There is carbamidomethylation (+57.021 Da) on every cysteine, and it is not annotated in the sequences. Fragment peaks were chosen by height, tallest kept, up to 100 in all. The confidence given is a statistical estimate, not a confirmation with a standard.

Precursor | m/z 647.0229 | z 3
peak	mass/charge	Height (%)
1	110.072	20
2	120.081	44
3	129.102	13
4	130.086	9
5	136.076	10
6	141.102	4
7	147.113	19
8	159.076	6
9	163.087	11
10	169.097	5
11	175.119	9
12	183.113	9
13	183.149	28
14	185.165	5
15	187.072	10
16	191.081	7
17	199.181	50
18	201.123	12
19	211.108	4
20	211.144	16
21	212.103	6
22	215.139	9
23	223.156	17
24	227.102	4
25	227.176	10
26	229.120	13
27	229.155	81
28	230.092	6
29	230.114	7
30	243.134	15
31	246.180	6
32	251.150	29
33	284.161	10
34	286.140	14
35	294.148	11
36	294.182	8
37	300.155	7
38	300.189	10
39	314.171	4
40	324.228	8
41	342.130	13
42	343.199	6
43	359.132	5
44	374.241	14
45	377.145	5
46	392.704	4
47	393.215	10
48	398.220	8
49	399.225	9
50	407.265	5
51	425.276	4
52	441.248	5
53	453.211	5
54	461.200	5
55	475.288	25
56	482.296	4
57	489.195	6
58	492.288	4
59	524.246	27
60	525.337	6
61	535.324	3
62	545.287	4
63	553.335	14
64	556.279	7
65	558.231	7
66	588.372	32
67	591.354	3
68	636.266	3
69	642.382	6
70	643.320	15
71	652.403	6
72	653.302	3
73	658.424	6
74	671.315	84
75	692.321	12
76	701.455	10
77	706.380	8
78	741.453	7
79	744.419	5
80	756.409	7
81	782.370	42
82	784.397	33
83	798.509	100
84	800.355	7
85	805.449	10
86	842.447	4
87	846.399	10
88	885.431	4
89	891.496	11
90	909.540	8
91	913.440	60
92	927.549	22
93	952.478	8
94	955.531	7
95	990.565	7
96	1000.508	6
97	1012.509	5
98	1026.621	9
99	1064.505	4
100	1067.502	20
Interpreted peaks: 798.51 (y8) | 671.32 (b6) | 229.16 (y2-NH3) | 913.44 (b8) | 199.18 (IL-CO internal) | 120.08 (imm. F) | 784.40 (b7) | 588.37 (y6) | 251.15 (b2) | 183.15 (PI-CO internal) | 524.25 (b5) | 475.29 (y5) | 927.55 (y9) | 110.07 (imm. H) | 147.11 (y1) | 223.16 (a2) | 211.14 (PI internal) | 643.32 (a6) | 243.13 (LE internal) | 374.24 (y4) | 553.34 (PILTGA internal) | 129.10 (y1-H2O) | 229.12 (EV internal) | 201.12 (IS internal) | 701.46 (y7) | 300.19 (y3-NH3) | 187.07 (DA internal) | 227.18 (IL internal) | 215.14 (LT internal) | 130.09 (y1-NH3) | 183.11 (IS-H2O internal) | 1026.62 (y10) | 324.23 (PIL internal) | 909.54 (y9-H2O) | 756.41 (a7) | 230.11 (TGA internal) | 212.10 (TGA-H2O internal) | 246.18 (y2) | 159.08 (TG internal) | 343.20 (LTGA internal) | 453.21 (b4) | 1012.51 (b9) | 227.10 (EP internal) | 482.30 (PILTG internal) | 392.70 (b7++) | 211.11 (EV-H2O internal) | 425.28 (PILT internal) | 653.30 (b6-H2O)
Candidate: HISDAFLEVEPILTGAVK
Probability: 99%
Runners-up: none found
Modified residues: none; Error: +0.3 ppm; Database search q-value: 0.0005; Observed mass: 1938.047 Da

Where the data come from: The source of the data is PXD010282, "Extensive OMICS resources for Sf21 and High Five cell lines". The study's record names Spodoptera frugiperda and Trichoplusia ni. Conditions of this sample: strain: Sf21; material: cells; extract: tryptic peptides, high pH reversed-phase prefractionated; method: MaxQuant Andromeda peak list, HCD FTMS. The peptides come from proteins digested with trypsin. These are deconvoluted peaks, so an ion of higher charge, the precursor included, can appear at its 1+ m/z.